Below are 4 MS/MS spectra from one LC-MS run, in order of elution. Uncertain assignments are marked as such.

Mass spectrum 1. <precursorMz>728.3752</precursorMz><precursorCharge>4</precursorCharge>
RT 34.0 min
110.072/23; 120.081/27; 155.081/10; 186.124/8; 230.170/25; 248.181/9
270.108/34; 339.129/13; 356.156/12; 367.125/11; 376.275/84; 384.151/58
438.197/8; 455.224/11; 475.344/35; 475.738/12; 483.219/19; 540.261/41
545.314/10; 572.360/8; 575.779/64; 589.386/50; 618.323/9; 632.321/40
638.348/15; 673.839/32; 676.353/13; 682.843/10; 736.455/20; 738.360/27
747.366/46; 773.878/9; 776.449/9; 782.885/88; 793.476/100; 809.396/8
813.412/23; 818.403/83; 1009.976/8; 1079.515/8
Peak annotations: y1 (376.275), y2 (475.344), y3 (589.386), y4 (736.455), y5 (793.476), y10(2+) (638.348), b3 (545.314), b4 (676.353), b5 (813.412), b6(2+) (475.738), b7 (1079.515), b7(2+) (540.261), b8(2+) (575.779), b9(2+) (632.321), b10(2+) (682.843), b11(2+) (747.366), b12(2+) (782.885), b13(2+) (818.403), b17(2+) (1009.976), y3-17 (572.360), y5-17 (776.449), b10-18(2+) (673.839), b11-18(2+) (738.360), b12-18(2+) (773.878), b13-18(2+) (809.396), PG internal (155.081), PGD internal (270.108), PGDN internal (384.151), PGDNV internal (483.219), imm(H) (110.072), imm(F) (120.081), cleaved tag (230.170)
Top candidate: (+229.16)-SVEMHHEALTEAAPGDNVGFNVK(+229.16)
Probability: 0.75

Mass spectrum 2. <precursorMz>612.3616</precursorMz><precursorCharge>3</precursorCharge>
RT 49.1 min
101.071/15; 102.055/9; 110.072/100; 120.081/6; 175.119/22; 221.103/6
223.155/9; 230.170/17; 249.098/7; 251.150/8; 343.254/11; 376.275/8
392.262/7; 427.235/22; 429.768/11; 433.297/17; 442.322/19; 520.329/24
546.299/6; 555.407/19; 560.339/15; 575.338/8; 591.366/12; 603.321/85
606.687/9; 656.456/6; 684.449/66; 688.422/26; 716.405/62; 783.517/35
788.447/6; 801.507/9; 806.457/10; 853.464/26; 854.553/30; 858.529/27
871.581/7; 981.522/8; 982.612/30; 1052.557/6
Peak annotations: y1 (175.119), y5 (546.299), y6 (603.321), y7 (716.405), y8 (853.464), y8(2+) (427.235), y9 (981.522), y10 (1052.557), b1 (343.254), b2 (442.322), b3 (555.407), b4 (684.449), b5 (783.517), b6 (854.553), b7 (982.612), b8(2+) (560.339), a4 (656.456), precursor-17(3+) (606.687), HL-28 internal (223.155), HL internal (251.150), imm(Q) (101.071), imm(E) (102.055), imm(H) (110.072), cleaved tag (230.170)
Top candidate: (+229.16)-LVLEVAQHLGGNTVR
Probability: 0.75

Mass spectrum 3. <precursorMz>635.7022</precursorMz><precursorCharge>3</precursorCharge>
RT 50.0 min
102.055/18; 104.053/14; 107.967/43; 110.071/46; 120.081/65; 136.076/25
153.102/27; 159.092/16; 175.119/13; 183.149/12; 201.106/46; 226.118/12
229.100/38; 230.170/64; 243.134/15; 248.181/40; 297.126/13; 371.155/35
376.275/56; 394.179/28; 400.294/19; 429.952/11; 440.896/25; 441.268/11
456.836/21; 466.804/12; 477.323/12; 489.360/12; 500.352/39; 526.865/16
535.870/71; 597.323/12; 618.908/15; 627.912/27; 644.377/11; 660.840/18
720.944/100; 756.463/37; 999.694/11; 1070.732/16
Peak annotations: y2 (297.126), y3 (394.179), b3(2+) (400.294), b4(2+) (456.836), b5 (999.694), b5(2+) (500.352), b6 (1070.732), b6(2+) (535.870), b8(2+) (627.912), b10(2+) (720.944), b11(2+) (756.463), b6-18(2+) (526.865), b8-18(2+) (618.908), PM-28 internal (201.106), PM internal (229.100), PSAD internal (371.155), imm(M) (104.053), imm(F) (120.081), cleaved tag (230.170)
Top candidate: (+229.16)-K(+229.16)VIISAPSADAPMF
Probability: 0.99
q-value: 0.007
Residues the ladder does not order: K1-I3, P7-S8, A9-D10, M13-F14

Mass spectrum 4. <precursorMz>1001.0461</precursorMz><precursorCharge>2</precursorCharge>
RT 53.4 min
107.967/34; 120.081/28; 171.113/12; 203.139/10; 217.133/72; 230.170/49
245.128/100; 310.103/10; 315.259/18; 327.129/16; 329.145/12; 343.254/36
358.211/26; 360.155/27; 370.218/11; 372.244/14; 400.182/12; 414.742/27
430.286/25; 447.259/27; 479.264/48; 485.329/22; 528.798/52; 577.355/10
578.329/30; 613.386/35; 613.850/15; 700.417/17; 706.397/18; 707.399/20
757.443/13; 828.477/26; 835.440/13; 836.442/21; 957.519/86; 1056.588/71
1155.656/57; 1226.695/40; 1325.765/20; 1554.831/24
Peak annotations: y2 (203.139), y4 (447.259), b2 (372.244), b3 (485.329), b4 (613.386), b5 (700.417), b6 (757.443), b7 (828.477), b8 (957.519), b9 (1056.588), b10 (1155.656), b11 (1226.695), b12 (1325.765), b14 (1554.831), VA internal (171.113), PF-28 internal (217.133), PF internal (245.128), NDP internal (327.129), VND internal (329.145), PFI internal (358.211), DPF internal (360.155), AVND internal (400.182), imm(F) (120.081), cleaved tag (230.170)
Top candidate: (+229.16)-AALQSGAEVVAVNDPFIA
Probability: 0.99
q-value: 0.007
Residues the ladder does not order: A1-A2, N13-D14, P15-F16, I17-A18

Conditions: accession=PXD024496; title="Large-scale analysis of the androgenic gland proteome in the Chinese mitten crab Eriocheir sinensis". Taxon: Eriocheir sinensis. Sample details: material: androgenic gland. The proteins underwent trypsin digestion. Fragmentation by HCD; spectra measured on Q Exactive HF.